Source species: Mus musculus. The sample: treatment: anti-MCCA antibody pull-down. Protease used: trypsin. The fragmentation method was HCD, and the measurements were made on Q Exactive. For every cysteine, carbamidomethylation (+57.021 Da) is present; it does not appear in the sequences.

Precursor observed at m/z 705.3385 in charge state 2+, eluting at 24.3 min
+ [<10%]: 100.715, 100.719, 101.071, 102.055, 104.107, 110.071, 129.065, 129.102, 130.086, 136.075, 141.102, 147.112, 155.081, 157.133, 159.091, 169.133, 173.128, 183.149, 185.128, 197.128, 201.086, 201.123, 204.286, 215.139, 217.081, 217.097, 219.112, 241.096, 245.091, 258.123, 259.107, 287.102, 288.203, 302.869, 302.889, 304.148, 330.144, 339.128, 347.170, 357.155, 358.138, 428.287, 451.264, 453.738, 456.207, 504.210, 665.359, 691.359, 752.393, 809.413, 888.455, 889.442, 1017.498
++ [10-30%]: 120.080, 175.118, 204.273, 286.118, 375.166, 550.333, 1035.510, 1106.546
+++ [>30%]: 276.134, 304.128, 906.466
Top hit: (+42.01)-NFAEPGSDVYLR - 0.70
Measured neutral mass: 1408.662 Da
Peak identities: 102.055 Imm-E | 120.080 Imm-F | 129.065 a1 | 136.075 Imm-Y | 155.081 int. PG | 175.118 y1 | 201.086 int. AE | 219.112 int. FA | 276.134 a2 | 286.118 b2-H2O | 287.102 b2-NH3 | 288.203 y2 | 304.128 b2 | 347.170 a3 | 357.155 b3-H2O | 358.138 b3-NH3 | 375.166 b3 | 451.264 y3 | 453.738 y8²⁺ | 456.207 int. PGSDV | 504.210 b4 | 550.333 y4 | 665.359 y5 | 752.393 y6 | 809.413 y7 | 888.455 y8-H2O | 889.442 y8-NH3 | 906.466 y8 | 1017.498 y9-H2O | 1035.510 y9 | 1106.546 y10